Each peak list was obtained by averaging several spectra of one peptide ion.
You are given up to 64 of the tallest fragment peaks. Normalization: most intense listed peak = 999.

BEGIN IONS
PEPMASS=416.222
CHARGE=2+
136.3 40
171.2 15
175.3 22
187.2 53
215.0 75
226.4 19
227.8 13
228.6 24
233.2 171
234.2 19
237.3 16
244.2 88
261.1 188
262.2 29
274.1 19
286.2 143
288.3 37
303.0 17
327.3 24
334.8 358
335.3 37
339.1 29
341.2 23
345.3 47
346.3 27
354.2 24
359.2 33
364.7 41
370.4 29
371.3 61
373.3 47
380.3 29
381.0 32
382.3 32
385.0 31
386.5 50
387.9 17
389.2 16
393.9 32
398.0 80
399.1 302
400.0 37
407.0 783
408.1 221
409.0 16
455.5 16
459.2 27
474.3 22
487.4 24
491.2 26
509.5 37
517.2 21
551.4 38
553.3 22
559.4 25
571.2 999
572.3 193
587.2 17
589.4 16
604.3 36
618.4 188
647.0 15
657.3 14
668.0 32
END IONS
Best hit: YPPEGIR (near certain)
Mods: none
Formula: C38H58N10O11
Monoisotopic mass: 830.4287 Da
Intensity explained: 58%
Bond coverage: 6 of 6
Protein match: 5-keto-4-deoxy-D-glucarate aldolase (garL, P23522)
Order not fixed by the main ion series: none
Peak identities: {"y5": 571.2, "parent-H2O++": 407.0, "y6++": 334.8, "y5 M+1": 572.3, "b2": 261.1, "a2": 233.2, "y5++": 286.2, "y3": 345.3, "y2": 288.3, "y3-H2O": 327.3, "y1": 175.3, "y4": 474.3, "y5-H2O": 553.3}

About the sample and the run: Sample species: Escherichia coli. Spectra were acquired by CID fragmentation. The fragment scans are low resolution (about ±0.5 m/z).